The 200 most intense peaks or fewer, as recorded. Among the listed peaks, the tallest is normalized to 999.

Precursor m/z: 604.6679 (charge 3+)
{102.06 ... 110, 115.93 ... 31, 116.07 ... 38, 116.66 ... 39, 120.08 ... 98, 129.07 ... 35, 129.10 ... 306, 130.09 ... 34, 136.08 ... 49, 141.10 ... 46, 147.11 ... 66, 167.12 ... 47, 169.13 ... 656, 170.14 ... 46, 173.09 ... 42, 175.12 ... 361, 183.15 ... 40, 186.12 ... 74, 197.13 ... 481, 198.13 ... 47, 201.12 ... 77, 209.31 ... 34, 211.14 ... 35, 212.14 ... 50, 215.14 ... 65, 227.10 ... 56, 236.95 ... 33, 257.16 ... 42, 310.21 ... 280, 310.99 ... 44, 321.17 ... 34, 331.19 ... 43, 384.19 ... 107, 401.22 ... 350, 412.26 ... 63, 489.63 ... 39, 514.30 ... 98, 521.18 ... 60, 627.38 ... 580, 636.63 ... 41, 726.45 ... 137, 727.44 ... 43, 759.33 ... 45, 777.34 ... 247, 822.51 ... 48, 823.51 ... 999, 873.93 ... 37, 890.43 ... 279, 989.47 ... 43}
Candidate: AGKFDEEIVPVLIPQ(deam)R (very high)
Theoretical neutral mass: 1810.9829 Da
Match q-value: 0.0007
Species: Cupriavidus necator
Neutral mass: 1810.982 Da
Stretches of unproven order: A1-G2, F4-E7, P14-Q15
Peaks accounted for:
175.12	y1 +R
401.22	y3 +PQ(deam)
514.30	y4 +I
627.38	y5 +L
726.45	y6 +V
823.51	y7 +P
412.26	y7²⁺
129.07	b2 +AG
257.16	b3 +K
777.34	b7
890.43	b8 +I
384.19	y3-NH3
759.33	b7-H2O
169.13	internal VP-CO
183.15	internal IP-CO
186.12	internal GK
197.13	internal VP
211.14	internal IP
227.10	internal PQ(deam)
310.21	internal IVP
102.06	immonium E
120.08	immonium F
170.14	internal VP-CO 13C
198.13	internal VP 13C

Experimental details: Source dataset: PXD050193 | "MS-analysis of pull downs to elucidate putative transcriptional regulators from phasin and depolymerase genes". The sample was sourced from Cupriavidus necator H16. Sample conditions: strain: Re2058/pCB113 (derived from H16); material: promoter pull-down eluate from crude protein extract; medium: mineral salts medium with canola oil and urea; treatment: promoter DNA pull-down. Proteins were digested with trypsin. MS instrument: Q Exactive HF. Charge deconvolution was applied to those fragments whose charge was readable.